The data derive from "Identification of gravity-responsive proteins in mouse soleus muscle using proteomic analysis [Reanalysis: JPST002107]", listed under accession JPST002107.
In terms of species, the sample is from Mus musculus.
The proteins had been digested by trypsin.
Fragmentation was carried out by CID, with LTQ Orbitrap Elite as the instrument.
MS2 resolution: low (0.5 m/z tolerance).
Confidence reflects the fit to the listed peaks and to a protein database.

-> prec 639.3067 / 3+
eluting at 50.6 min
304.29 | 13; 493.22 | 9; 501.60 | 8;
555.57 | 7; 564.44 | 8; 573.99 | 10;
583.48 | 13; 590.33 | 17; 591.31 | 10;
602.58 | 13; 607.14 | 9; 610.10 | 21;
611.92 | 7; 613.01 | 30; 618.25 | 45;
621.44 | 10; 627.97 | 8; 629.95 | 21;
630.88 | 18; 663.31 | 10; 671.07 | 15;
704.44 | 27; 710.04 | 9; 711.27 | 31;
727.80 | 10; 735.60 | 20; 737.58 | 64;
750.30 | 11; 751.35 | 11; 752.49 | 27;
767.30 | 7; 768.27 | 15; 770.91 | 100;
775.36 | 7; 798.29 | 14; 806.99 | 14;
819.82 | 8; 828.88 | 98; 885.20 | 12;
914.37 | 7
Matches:
* M(+15.99)LDAEDIVNTPK(+57.02)PDER, probability 0.50
* M(+15.99)LDAEDIVNTPKPD(+57.02)ER, probability 0.20
* anything else, probability 0.30
The peaks do not settle the modification site.
Precursor neutral mass: 1914.898 Da
Assigned peaks (best match):
y13²⁺	770.91
y14²⁺	828.88
y10²⁺	613.01
y12²⁺	735.60
y11²⁺	671.07
y6	798.29
b14²⁺	806.99
y2	304.29
y15²⁺	885.20
a6	663.31